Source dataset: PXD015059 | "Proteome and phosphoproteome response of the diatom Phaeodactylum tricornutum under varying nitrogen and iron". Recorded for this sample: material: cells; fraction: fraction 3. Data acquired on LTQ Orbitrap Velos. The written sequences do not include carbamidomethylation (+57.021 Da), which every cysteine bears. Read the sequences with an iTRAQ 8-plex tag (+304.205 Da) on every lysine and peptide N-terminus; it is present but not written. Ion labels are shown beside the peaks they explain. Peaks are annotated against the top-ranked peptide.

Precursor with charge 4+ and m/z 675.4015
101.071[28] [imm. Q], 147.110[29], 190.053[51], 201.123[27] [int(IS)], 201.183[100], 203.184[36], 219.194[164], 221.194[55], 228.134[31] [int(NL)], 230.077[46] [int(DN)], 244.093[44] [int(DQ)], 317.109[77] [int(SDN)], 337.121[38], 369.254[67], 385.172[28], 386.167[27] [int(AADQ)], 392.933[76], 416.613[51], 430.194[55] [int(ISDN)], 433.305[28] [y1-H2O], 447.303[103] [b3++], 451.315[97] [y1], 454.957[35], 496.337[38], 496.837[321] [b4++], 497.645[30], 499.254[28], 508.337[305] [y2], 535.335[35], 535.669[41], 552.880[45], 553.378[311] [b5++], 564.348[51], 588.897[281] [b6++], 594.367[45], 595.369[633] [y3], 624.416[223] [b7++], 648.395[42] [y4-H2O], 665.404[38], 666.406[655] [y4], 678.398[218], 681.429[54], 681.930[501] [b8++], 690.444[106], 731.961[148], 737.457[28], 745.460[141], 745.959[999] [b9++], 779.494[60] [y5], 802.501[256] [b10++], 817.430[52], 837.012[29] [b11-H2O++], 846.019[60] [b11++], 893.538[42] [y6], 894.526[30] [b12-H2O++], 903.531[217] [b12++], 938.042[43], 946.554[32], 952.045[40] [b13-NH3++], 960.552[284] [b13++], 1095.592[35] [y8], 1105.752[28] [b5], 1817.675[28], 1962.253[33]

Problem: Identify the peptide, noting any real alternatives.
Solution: GKVVIAADQISDNLASGK
Confidence: firm, 98%

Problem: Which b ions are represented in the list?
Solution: b3, b4, b5, b6, b7, b8, b9, b10, b11, b12 and b13.

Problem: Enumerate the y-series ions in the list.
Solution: y1, y2, y3, y4, y5, y6 and y8.

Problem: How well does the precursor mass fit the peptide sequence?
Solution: Taking 675.4021 as the calculated m/z, the error equals -0.9 ppm.